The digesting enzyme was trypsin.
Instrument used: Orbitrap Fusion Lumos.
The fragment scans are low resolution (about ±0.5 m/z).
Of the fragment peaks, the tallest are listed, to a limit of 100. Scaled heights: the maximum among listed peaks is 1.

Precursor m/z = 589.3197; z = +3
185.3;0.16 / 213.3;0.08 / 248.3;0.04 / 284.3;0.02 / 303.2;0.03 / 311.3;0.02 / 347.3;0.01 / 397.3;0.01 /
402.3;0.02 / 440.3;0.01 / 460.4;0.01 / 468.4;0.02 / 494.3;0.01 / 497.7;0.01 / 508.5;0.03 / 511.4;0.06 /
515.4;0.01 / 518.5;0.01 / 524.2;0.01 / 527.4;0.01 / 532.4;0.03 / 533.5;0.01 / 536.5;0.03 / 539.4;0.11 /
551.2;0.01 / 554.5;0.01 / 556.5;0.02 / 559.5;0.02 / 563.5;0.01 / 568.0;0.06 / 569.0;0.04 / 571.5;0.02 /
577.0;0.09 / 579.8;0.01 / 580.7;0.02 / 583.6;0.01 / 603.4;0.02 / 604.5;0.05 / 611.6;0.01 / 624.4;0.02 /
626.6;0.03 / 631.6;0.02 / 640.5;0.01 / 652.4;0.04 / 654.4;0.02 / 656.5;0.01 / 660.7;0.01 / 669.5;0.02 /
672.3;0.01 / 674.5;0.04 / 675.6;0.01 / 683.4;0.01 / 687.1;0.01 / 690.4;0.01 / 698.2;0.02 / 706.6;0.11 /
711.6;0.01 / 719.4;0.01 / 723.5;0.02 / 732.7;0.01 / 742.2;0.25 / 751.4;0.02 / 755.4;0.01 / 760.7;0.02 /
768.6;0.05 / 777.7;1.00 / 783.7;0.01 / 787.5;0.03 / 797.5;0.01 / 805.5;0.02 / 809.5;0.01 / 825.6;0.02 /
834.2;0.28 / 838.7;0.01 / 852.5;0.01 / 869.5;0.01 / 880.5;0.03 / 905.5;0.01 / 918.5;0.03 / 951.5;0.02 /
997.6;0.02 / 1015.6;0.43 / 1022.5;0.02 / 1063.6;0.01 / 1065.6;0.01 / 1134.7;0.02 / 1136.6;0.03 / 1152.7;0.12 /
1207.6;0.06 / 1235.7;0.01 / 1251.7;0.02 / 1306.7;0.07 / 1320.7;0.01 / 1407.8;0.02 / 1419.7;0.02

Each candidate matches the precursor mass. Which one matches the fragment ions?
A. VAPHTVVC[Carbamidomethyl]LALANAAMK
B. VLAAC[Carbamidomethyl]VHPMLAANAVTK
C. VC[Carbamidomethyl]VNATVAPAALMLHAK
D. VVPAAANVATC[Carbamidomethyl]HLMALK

The answer is B. b and y ions matched: 2 for A, 22 for B, 8 for C and 2 for D.

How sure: 99%
Fragment assignments: 248.3 y2; 532.4 y5; 674.5 y7; 787.5 y8; 918.5 y9; 1015.6 y10; 508.5 y10²⁺; 1152.7 y11; 577.0 y11²⁺; 1251.7 y12; 626.6 y12²⁺; 706.6 y13²⁺; 742.2 y14²⁺; 777.7 y15²⁺; 834.2 y16²⁺; 213.3 b2; 284.3 b3; 1134.7 y11-H2O; 568.0 y11-H2O²⁺; 768.6 y15-H2O²⁺; 185.3 a2; 675.6 y7 isotope